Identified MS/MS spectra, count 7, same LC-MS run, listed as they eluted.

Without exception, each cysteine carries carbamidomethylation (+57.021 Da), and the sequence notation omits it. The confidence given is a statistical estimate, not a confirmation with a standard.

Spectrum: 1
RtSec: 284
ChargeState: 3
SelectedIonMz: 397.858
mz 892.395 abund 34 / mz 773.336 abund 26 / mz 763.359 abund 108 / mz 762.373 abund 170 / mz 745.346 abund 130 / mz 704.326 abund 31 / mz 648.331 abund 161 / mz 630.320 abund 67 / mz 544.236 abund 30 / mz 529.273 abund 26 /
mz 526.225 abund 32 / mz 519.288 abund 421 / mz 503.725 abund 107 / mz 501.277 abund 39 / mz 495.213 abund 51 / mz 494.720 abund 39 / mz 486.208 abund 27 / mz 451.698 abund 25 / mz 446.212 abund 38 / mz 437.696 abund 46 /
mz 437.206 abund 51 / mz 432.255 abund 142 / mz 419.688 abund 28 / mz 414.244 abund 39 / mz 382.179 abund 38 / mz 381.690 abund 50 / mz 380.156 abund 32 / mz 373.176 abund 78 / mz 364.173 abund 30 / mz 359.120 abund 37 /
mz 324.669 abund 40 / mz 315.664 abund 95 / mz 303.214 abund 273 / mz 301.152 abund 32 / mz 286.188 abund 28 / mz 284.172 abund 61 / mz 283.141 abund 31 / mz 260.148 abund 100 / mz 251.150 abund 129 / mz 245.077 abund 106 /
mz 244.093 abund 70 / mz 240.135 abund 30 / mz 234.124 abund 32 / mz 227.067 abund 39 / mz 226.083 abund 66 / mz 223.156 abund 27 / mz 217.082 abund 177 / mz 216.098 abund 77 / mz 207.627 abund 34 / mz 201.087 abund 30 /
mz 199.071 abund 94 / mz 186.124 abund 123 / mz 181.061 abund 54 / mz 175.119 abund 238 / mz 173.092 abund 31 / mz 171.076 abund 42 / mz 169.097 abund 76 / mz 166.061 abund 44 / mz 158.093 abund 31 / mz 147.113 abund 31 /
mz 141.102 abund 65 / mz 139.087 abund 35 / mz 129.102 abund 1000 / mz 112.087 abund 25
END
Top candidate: GKN(+0.98)ENESEKR, probability 0.98
Modified residues: deamidation on N3 | Monoisotopic mass: 1190.5527 Da | Order taken from the database: G1-K2
Peak annotations: 112.087 (immonium R-NH3), 158.093 (y1-NH3), 169.097 (b2-NH3), 175.119 (y1), 186.124 (b2), 199.071 (internal-ES-H2O), 207.627 (y3-H2O^2), 216.098 (internal-EN-CO), 217.082 (internal-ES), 226.083 (internal-EN-H2O), 227.067 (internal-N(+0.98)E-H2O), 244.093 (internal-EN), 245.077 (internal-N(+0.98)E), 260.148 (y4^2), 283.141 (b3-H2O), 286.188 (y2-NH3), 301.152 (b3), 303.214 (y2), 315.664 (y5-H2O^2), 324.669 (y5^2), 359.120 (internal-N(+0.98)EN), 373.176 (y6-NH3^2), 381.690 (y6^2), 414.244 (y3-H2O), 432.255 (y3), 437.206 (y7-H2O^2), 437.696 (y7-NH3^2), 446.212 (y7^2), 494.720 (y8-H2O^2), 495.213 (y8-NH3^2), 501.277 (y4-H2O), 503.725 (y8^2), 519.288 (y4), 526.225 (b5-H2O), 544.236 (b5), 630.320 (y5-H2O), 648.331 (y5), 745.346 (y6-NH3), 762.373 (y6)

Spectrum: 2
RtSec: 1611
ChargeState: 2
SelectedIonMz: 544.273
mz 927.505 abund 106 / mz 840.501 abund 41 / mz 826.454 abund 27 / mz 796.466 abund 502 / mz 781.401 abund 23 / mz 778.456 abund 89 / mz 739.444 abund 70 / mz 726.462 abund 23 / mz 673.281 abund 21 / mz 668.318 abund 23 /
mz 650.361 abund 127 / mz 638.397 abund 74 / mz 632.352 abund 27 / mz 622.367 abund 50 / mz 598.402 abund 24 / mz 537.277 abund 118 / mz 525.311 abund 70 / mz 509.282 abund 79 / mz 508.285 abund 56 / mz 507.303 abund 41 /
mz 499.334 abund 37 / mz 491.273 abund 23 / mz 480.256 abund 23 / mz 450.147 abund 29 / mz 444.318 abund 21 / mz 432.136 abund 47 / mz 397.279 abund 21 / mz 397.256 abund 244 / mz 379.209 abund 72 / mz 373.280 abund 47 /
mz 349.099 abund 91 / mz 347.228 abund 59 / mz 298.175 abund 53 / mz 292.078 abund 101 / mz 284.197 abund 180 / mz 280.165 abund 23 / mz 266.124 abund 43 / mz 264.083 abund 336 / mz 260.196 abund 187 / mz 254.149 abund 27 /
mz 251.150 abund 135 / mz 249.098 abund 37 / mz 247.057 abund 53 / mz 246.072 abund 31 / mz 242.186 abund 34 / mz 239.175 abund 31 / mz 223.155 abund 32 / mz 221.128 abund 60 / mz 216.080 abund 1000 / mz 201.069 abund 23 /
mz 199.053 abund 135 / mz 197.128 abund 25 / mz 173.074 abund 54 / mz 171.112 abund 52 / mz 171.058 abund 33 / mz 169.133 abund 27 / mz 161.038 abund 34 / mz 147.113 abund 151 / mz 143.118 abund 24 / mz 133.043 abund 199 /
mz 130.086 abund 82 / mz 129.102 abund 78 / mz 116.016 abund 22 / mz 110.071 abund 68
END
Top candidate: CMGTIQHLK, probability 0.99
Modified residues: only the fixed ones | Monoisotopic mass: 1086.5314 Da | Organism: Homo sapiens | Order taken from the database: none
Peak annotations: 110.071 (immonium H), 129.102 (y1-H2O), 130.086 (y1-NH3), 133.043 (a1), 147.113 (y1), 223.155 (internal-HL-CO), 242.186 (y2-H2O), 251.150 (internal-HL), 260.196 (y2), 264.083 (a2), 266.124 (internal-QH), 292.078 (b2), 349.099 (b3), 379.209 (internal-IQH), 397.256 (y3), 432.136 (b4-H2O), 450.147 (b4), 480.256 (internal-TIQH), 507.303 (y4-H2O), 508.285 (y4-NH3), 525.311 (y4), 638.397 (y5), 673.281 (b6-H2O), 739.444 (y6), 778.456 (y7-H2O), 796.466 (y7), 927.505 (y8)

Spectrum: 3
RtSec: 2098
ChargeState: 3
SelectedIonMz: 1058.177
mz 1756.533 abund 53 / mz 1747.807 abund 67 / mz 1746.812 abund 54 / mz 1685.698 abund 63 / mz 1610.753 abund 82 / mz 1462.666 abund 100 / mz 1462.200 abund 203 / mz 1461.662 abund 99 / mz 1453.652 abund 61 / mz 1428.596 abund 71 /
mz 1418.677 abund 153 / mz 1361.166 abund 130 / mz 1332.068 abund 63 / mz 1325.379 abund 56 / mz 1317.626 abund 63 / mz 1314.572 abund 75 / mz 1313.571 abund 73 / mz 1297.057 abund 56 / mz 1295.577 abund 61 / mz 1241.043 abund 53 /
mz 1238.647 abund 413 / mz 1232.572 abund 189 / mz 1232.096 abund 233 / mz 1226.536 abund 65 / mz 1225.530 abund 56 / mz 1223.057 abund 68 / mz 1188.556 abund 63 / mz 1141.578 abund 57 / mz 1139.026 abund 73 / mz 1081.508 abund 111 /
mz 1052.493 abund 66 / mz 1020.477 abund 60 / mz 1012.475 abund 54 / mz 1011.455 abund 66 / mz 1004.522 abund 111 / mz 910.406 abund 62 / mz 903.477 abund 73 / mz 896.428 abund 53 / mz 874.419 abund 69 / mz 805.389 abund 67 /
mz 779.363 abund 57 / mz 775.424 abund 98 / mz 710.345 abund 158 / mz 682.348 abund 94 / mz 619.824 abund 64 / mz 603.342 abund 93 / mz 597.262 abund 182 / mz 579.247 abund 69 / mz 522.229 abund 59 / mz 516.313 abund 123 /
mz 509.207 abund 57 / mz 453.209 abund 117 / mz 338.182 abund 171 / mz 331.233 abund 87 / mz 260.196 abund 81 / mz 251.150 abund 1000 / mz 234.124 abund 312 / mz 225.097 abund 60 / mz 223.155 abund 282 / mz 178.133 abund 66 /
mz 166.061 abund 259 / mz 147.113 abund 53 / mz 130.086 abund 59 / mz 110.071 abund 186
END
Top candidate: LHSDSGISVDSQSLHDQQPHTQTASGQALK, probability 0.99
Modified residues: none | Monoisotopic mass: 3171.5181 Da | Organism: Homo sapiens | Order taken from the database: S5-G6, S8-V9, S11-S13, L14-H15, D16-Q18, T23-A24, G26-Q27
Peak annotations: 110.071 (immonium H), 130.086 (y1-NH3), 147.113 (y1), 223.155 (a2), 225.097 (internal-HS), 251.150 (b2), 260.196 (y2), 331.233 (y3), 338.182 (b3), 453.209 (b4), 509.207 (internal-HDQQ), 516.313 (y5), 522.229 (b5-H2O), 579.247 (b6-H2O), 597.262 (b6), 603.342 (y6), 619.824 (y12^2), 682.348 (a7), 710.345 (b7), 775.424 (y8), 779.363 (b8-H2O), 805.389 (y15^2), 903.477 (y9), 1004.522 (y10), 1011.455 (b10), 1020.477 (y29^3), 1052.493 (parent-NH3^3), 1139.026 (y21^2), 1141.578 (y11), 1232.096 (y23^2), 1238.647 (y12), 1295.577 (b13-H2O), 1313.571 (b13), 1314.572 (b13 13C)

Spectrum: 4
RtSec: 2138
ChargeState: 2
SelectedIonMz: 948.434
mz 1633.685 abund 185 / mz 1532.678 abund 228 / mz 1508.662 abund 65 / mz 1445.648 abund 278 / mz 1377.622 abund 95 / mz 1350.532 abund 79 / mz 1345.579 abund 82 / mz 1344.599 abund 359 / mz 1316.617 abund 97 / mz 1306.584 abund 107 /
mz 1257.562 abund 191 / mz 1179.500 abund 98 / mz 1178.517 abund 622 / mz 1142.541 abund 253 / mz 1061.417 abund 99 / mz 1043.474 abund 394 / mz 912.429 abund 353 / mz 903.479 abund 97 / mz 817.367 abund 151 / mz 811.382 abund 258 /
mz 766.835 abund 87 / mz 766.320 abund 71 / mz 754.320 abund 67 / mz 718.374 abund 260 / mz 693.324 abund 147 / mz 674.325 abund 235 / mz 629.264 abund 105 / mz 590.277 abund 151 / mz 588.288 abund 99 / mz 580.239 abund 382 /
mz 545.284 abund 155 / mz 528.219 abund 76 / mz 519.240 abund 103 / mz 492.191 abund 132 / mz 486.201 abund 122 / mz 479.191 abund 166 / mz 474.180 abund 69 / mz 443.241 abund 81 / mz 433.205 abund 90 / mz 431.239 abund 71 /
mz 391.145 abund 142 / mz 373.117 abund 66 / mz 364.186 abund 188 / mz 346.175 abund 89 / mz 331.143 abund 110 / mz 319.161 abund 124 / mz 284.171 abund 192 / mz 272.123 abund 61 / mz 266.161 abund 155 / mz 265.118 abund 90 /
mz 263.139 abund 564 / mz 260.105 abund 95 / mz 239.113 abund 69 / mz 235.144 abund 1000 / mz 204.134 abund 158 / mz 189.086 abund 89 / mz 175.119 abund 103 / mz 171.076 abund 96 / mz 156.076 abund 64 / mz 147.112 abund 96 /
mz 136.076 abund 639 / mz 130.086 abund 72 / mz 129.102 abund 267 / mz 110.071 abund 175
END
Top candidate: VYTSTSDVMTHENFHK, probability 0.99
Modified residues: none | Monoisotopic mass: 1894.8520 Da | Organism: Homo sapiens | Order taken from the database: V1-Y2
Peak annotations: 110.071 (immonium H), 129.102 (y1-H2O), 130.086 (y1-NH3), 136.076 (immonium Y), 147.112 (y1), 171.076 (internal-TS-H2O), 189.086 (internal-TS), 235.144 (a2), 239.113 (internal-TH), 263.139 (b2), 265.118 (internal-YT), 266.161 (y2-H2O), 284.171 (y2), 346.175 (b3-H2O), 364.186 (b3), 391.145 (internal-STSD), 431.239 (y3), 433.205 (b4-H2O), 528.219 (internal-HENF), 545.284 (y4), 674.325 (y5), 754.320 (b7), 766.835 (y13^2), 811.382 (y6), 817.367 (y14^2), 912.429 (y7), 1043.474 (y8), 1142.541 (y9), 1257.562 (y10), 1344.599 (y11), 1445.648 (y12), 1532.678 (y13)

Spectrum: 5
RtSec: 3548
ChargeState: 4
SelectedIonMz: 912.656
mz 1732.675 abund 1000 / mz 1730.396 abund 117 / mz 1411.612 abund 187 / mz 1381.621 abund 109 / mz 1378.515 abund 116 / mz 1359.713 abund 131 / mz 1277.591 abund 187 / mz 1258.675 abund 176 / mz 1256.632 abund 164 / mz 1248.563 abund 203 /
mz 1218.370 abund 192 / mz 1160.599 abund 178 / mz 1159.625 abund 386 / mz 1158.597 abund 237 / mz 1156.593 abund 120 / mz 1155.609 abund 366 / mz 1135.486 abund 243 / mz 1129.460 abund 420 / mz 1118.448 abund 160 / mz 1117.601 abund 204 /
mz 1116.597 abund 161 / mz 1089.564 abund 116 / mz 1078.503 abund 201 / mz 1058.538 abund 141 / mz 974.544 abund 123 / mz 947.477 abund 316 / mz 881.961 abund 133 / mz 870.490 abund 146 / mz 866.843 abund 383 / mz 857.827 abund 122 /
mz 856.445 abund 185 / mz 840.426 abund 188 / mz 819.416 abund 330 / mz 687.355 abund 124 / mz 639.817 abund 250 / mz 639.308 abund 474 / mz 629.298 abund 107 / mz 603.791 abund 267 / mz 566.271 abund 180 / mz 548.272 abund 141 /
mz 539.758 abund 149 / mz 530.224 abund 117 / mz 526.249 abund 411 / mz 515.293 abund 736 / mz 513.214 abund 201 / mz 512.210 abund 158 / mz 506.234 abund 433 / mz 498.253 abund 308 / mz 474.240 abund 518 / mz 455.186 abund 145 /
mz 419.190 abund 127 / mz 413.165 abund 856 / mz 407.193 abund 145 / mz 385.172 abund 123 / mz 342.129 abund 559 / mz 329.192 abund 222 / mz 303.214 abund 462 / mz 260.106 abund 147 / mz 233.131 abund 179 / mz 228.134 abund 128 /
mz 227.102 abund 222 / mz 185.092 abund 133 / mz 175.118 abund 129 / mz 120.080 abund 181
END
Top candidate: M(+15.99)LPHAPGVQMQAIPEDAIPEESGDEDEDDPDKR, probability 0.90
Modified residues: oxidation on M1 | Monoisotopic mass: 3646.6039 Da | Organism: Homo sapiens | Order taken from the database: M1-A5, P6-V8, P14-I18, P19-D24, E25-D29, P30-D31
Peak annotations: 175.118 (y1), 227.102 (internal-PE), 228.134 (internal-VQ), 233.131 (a2), 260.106 (internal-QM), 303.214 (y2), 342.129 (internal-PED), 413.165 (internal-PEDA), 474.240 (b9^2), 515.293 (y4), 526.249 (internal-PEDAI), 539.758 (b10^2), 548.272 (b5-H2O), 566.271 (b5), 603.791 (b11^2), 639.308 (b12^2), 819.416 (b8), 857.827 (y15-H2O^2), 866.843 (y15^2), 947.477 (b9), 1078.503 (b10), 1118.448 (y9), 1129.460 (y20^2), 1277.591 (b12), 1732.675 (y15)

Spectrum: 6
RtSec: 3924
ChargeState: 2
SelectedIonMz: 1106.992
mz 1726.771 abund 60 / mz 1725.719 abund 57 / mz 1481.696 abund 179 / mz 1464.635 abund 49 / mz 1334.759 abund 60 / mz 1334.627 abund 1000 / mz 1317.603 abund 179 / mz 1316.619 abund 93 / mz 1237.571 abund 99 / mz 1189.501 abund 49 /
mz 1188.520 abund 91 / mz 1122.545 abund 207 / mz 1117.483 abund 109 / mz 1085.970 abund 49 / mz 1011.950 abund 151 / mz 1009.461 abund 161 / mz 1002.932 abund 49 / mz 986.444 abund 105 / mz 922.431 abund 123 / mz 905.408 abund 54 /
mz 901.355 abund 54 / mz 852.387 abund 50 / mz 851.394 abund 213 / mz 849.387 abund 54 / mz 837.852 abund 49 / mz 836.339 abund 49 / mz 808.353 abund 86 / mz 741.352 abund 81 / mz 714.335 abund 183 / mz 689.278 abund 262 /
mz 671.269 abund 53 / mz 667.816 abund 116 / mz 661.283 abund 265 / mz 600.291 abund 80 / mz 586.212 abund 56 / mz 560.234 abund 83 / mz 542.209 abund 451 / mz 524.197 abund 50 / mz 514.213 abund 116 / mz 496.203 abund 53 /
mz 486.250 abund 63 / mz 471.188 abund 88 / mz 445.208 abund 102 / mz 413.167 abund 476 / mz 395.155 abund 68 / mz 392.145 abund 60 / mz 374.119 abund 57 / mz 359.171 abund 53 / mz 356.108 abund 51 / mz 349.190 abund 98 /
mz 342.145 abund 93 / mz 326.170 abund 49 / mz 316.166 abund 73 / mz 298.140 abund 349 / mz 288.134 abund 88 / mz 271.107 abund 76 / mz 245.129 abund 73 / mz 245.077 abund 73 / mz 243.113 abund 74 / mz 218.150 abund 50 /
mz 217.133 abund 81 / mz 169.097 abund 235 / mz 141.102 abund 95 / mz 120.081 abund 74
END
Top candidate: (+43.01)-FPAEDEFPDLSAHNNHMAK, probability 0.99
Modified residues: carbamylation on the N-terminus | Monoisotopic mass: 2211.9644 Da | Organism: Homo sapiens | Order taken from the database: E4-E6, A18-K19
Peak annotations: 120.081 (immonium F), 141.102 (internal-PA-CO), 169.097 (internal-PA), 217.133 (internal-FP-CO), 218.150 (y2), 245.077 (internal-ED), 245.129 (internal-FP), 288.134 (b2), 298.140 (internal-PAE), 326.170 (internal-PDL), 349.190 (y3), 356.108 (internal-EDE-H2O), 359.171 (b3), 374.119 (internal-EDE), 392.145 (internal-DEF), 413.167 (internal-PAED), 486.250 (y4), 542.209 (internal-PAEDE), 600.291 (y5), 667.816 (y12^2), 689.278 (internal-PAEDEF), 714.335 (y6), 741.352 (y13^2), 851.394 (y7), 905.408 (y8-NH3), 922.431 (y8), 1009.461 (y9), 1011.950 (y18^2), 1122.545 (y10), 1237.571 (y11), 1316.619 (y12-H2O), 1317.603 (y12-NH3), 1334.627 (y12), 1481.696 (y13)

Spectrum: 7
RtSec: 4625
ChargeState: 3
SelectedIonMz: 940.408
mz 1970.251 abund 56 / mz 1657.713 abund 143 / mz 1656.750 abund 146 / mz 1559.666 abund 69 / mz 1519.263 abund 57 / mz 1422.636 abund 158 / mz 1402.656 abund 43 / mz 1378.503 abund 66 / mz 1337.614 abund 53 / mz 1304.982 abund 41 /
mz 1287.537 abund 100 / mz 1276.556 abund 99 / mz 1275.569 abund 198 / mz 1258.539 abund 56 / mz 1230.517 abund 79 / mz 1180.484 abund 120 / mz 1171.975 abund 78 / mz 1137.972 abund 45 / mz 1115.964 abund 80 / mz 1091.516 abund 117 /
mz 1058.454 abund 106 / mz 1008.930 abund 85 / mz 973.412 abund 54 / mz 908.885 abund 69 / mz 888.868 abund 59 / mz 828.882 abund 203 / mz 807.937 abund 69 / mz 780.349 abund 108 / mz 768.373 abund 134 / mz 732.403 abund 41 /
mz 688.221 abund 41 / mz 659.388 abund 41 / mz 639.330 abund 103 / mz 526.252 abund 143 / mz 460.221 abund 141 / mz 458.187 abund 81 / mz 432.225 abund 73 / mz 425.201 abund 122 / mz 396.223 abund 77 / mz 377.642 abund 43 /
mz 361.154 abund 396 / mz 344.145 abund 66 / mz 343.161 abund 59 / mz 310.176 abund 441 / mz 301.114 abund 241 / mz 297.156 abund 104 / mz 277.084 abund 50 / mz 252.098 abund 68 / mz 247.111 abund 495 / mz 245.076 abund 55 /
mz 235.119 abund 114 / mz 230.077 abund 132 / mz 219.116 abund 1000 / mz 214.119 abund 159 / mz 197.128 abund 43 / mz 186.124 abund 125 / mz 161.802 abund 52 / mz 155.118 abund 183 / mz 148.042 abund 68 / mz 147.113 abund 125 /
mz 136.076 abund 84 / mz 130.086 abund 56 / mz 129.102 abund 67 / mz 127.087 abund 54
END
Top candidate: M(+15.99)VNVEDVAECPHFSSFADELTDYK, probability 0.99
Modified residues: oxidation on M1 | Monoisotopic mass: 2818.2102 Da | Organism: Homo sapiens | Order taken from the database: M1-V2, S14-D18
Peak annotations: 129.102 (y1-H2O), 130.086 (y1-NH3), 136.076 (immonium Y), 147.113 (y1), 186.124 (internal-VN-CO), 214.119 (internal-VN), 219.116 (a2), 235.119 (internal-PH), 245.076 (internal-ED), 247.111 (b2), 297.156 (b3-CH4SO), 310.176 (y2), 343.161 (internal-NVE), 344.145 (internal-VED), 361.154 (b3), 396.223 (b4-CH4SO), 425.201 (y3), 432.225 (a4), 458.187 (internal-NVED), 460.221 (b4), 526.252 (y4), 639.330 (y5), 768.373 (y6), 780.349 (y13^2), 828.882 (y14^2), 908.885 (y15^2), 973.412 (y16^2), 1008.930 (y17^2), 1058.454 (y18^2), 1115.964 (y19^2), 1171.975 (y20-NH3^2), 1180.484 (y20^2), 1258.539 (y11-NH3), 1275.569 (y11), 1422.636 (y12), 1656.750 (y14)

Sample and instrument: Sample origin: Homo sapiens. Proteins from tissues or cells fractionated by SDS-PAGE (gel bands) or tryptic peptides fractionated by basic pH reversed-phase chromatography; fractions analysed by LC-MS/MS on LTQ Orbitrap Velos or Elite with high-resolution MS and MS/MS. The sample: clinical group: histologically normal; time: adult; material: retina; extract: basic reversed-phase peptide fractionation; method: basic reversed-phase fractionation, LTQ Orbitrap Elite; fraction: 06. Peptides were generated by digestion with trypsin. Fragmented by HCD.